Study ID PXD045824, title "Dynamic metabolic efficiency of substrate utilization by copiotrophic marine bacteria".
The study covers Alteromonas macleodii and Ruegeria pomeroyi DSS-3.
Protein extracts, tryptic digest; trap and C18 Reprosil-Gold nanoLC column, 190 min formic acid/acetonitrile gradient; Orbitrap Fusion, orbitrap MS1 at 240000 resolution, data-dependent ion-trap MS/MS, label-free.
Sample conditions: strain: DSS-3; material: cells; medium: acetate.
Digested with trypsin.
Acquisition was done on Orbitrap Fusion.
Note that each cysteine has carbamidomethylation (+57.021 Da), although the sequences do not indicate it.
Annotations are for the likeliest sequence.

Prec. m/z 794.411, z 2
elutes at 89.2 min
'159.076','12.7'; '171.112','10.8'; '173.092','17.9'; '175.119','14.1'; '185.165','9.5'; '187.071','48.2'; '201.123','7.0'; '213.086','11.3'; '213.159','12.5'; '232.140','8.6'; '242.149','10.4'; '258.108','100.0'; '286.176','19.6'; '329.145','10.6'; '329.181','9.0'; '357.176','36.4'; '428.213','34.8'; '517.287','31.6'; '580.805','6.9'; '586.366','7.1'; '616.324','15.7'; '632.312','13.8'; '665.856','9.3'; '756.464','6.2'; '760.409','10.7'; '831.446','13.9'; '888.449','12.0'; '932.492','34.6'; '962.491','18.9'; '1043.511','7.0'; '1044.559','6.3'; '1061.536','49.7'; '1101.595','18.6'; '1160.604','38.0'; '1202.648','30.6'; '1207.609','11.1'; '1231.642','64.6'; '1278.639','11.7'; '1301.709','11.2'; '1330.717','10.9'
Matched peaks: 175.119 y1, 232.140 y2, 517.287 y4, 632.312 y5, 760.409 y6, 831.446 y7, 932.492 y8, 1061.536 y9, 1160.604 y10, 580.805 y10^2, 1231.642 y11, 616.324 y11^2, 1330.717 y12, 665.856 y12^2, 187.071 b2, 258.108 b3, 357.176 b4, 428.213 b5, 159.076 a2, 329.181 a4, 171.112 int(AV), 242.149 int(AAV)
Interpretation: DAAVAVETAKDWVGR
Confidence in the match: very high
Other candidates: none found
Modifications: none | Calculated monoisotopic mass: 1586.8053 Da | Share of listed intensity explained: 72% | Bond coverage: 12 of 14 | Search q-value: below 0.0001 | From protein: Corrinoid methyltransferase protein, putative (SPO2160, Q5LRG8) | Protein positions: 211-225 | Residues whose order the peaks leave open: D1-A2, W12-V13
Probably co-isolated: TAIVTGSNSGIGLGIAR, 2+, precursor 793.95. Ions: 173.092 b2, 286.176 b3, 586.366 y6, 1101.595 y12, 1202.648 y13, 1301.709 y14